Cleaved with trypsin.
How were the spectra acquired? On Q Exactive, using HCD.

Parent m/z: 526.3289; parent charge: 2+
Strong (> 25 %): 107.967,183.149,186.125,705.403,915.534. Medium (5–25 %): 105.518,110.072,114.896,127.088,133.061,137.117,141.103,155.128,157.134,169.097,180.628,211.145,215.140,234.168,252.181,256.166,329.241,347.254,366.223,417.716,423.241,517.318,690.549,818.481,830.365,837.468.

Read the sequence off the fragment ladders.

The neutral mass of the precursor (m/z 526.3289, 2+) is 1050.643 Da.

From a start of water plus a proton (19.018), the y ions read from the C-terminal end:
y1 155.128: +136.110 = K(+8.01)
y2 252.181: +97.053 = P
y3 366.223: +114.042 = N
y? 705.403: +339.180 = a gap, left open
y? 818.481: +113.078 = L/I
y? 915.534: +97.053 = P
Taking the last y ion from MH+ leaves 136.12 = K(+8.01)

Stepping through the b ions from the N-terminus, beginning from a proton (1.007):
b? 234.168: +233.161 = a gap, left open
b? 347.254: +113.086 = L/I

Putting the steps together: K[Label:13C(6)15N(2)]PL(339.180 Da)NPK[Label:13C(6)15N(2)]. This is not a full sequence. L is written for L/I.

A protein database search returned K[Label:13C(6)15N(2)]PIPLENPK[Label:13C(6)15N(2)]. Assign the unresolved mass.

- PLE: calculated 339.179, observed 339.180
Peptide mass: 1050.641 Da (calculated).

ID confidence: high, 99%
Explained peaks: {"155.13": "y1+ +K[Label:13C(6)15N(2)]", "252.18": "y2+ +P", "366.22": "y3+ +N", "705.40": "y6+ +PLE", "818.48": "y7+ +I", "915.53": "y8+ +P", "234.17": "b2+ +K[Label:13C(6)15N(2)]P", "347.25": "b3+ +I", "137.12": "y1-H2O+", "329.24": "b3-H2O+", "517.32": "parent-H2O++", "183.15": "internal PI-CO", "211.15": "internal PI"}